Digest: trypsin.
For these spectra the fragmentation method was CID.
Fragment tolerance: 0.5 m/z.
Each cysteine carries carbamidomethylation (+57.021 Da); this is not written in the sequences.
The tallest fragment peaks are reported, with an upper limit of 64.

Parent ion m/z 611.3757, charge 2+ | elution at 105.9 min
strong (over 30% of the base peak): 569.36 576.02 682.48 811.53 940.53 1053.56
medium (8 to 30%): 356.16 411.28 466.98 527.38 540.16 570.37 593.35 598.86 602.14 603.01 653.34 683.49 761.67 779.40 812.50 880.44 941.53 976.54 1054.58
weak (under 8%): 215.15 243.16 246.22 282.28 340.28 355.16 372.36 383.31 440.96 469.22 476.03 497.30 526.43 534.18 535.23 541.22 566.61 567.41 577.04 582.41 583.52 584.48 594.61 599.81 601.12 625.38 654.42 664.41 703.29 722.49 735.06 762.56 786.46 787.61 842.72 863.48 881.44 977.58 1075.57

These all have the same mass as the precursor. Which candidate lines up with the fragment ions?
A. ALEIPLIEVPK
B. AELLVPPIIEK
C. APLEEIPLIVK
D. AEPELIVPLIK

C. Matched b and y ions stand at 2 for A, 4 for B, 15 for C and 6 for D.

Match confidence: firm, 99%
Fragment annotation: 246.22 y2, 282.28 b3, 411.28 b4, 527.38 y9²⁺, 540.16 b5, 541.22 b5 isotope, 569.36 y5, 570.37 y5 isotope, 576.02 y10²⁺, 602.14 precursor-H2O²⁺, 653.34 b6, 654.42 b6 isotope, 664.41 y6-H2O, 682.48 y6, 683.49 y6 isotope, 811.53 y7, 812.50 y7 isotope, 863.48 b8, 940.53 y8, 941.53 y8 isotope, 976.54 b9, 977.58 b9 isotope, 1053.56 y9, 1054.58 y9 isotope, 1075.57 b10